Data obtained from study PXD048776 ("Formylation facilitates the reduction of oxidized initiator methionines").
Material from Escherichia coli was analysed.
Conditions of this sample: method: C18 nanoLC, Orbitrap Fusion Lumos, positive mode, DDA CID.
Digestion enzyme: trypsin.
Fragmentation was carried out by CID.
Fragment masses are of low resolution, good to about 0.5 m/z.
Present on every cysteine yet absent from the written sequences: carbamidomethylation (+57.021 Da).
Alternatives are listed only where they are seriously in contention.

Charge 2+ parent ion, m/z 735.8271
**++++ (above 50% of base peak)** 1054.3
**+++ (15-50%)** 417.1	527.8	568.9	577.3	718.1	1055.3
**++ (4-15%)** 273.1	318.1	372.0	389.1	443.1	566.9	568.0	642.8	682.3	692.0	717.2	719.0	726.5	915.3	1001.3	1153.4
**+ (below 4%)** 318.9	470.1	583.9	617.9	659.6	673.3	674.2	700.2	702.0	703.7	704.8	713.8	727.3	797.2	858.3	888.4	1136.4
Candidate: DAMVPM(ox)GGLLCM(diox)K (85%); else other (15%)
Chemical formula: C59H103N15O20S4 | Precursor mass error: +0.7 ppm | Explained intensity: 68% | From protein: Tryptophanase (tnaA, Q8XB34) | Position in protein: 271-283 | Organism: Escherichia coli | Residues whose order the peaks leave open: D1-A2, P5-G7, G8-L9, C11-K13
Assigned peaks: 470.1 [y3], 1054.3 [y9], 527.8 [y9 2+], 1153.4 [y10], 577.3 [y10 2+], 642.8 [y11 2+], 318.1 [b3], 417.1 [b4], 718.1 [b7], 888.4 [b9], 1001.3 [b10], 1136.4 [y10-NH3], 700.2 [b7-H2O], 389.1 [a4], 726.5 [prec-H2O 2+], 719.0 [b7 isotope], 1055.3 [y9 isotope]